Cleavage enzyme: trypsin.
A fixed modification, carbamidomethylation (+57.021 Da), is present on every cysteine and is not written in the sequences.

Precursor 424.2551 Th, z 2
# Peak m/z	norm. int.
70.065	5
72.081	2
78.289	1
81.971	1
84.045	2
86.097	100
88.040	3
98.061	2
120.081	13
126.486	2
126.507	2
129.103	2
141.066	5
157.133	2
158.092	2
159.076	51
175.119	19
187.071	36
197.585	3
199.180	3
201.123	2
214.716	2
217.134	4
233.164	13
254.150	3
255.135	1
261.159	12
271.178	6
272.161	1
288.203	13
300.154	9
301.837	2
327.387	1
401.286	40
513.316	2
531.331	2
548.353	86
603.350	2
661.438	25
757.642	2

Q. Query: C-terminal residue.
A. It is arginine (R).

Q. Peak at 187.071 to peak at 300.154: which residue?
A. It works out to 113.083, which fits leucine or isoleucine (L/I) (residue mass 113.084).

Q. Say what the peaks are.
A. 86.097 is imm L/I | 88.040 is a1 | 120.081 is imm F | 158.092 is y1-17 | 159.076 is a2 | 175.119 is y1 | 187.071 is b2 | 233.164 is int. LF-28 | 261.159 is int. LF | 271.178 is y2-17 | 272.161 is a3 | 288.203 is y2 | 300.154 is b3 | 401.286 is y3 | 531.331 is y4-17 | 548.353 is y4 | 661.438 is y5

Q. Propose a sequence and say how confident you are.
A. DALFLIR
Match probability: 0.99

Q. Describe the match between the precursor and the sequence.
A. The calculated value is m/z 424.2554, and the resulting error is -0.8 ppm.

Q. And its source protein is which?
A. Protein kinase domain-containing protein (SMACR_05352, A0A8S9A0C6), residues 205 to 211.

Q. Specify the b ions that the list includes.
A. b2 and b3.

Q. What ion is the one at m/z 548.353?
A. m/z 548.353, ion y4, the last 4 residues (FLIR), charge 1+.